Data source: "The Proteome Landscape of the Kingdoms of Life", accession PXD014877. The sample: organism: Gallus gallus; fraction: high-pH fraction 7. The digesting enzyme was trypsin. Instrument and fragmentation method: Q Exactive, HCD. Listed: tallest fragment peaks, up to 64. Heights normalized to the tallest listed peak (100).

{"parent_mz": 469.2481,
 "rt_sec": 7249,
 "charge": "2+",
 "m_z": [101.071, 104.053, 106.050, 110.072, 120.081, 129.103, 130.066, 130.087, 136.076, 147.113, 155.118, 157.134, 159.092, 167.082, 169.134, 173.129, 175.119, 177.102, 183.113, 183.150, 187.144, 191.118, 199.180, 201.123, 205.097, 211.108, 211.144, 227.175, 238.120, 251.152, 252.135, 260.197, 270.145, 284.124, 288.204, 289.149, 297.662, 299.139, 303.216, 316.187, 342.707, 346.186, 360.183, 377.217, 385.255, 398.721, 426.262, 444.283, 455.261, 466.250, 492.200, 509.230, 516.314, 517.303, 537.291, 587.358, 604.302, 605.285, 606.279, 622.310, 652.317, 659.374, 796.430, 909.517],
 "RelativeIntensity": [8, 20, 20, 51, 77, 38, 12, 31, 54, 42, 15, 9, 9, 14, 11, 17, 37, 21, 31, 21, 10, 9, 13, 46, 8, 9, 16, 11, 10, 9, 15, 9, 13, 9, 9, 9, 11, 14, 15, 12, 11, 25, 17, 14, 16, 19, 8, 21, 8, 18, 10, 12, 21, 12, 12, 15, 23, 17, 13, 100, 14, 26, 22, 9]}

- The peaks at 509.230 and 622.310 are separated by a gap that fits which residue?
  The spacing of 113.080 matches leucine or isoleucine (L/I), whose residue mass is 113.084.

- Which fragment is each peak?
  101.071: a1, 106.050: y1, 110.072: Imm-H, 159.092: Imm-W, 201.123: y2-H2O, 316.187: y3, 360.183: b6++, 492.200: b4-NH3, 509.230: b4, 604.302: b5-H2O, 605.285: b5-NH3, 622.310: b5

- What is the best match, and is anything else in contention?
  QHGWLPIS (probable)

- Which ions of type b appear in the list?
  b4, b5 and b6.

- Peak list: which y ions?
  y1 and y3.

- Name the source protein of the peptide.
  Probable NADH dehydrogenase [ubiquinone] flavoprotein 2, mitochondrial (nduv-2, Q20719, Caenorhabditis elegans), residues 78 to 85; the same sequence is also encoded elsewhere (other genes: 1).

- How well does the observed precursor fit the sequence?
  Calc. m/z 469.2482, error -0.1 ppm.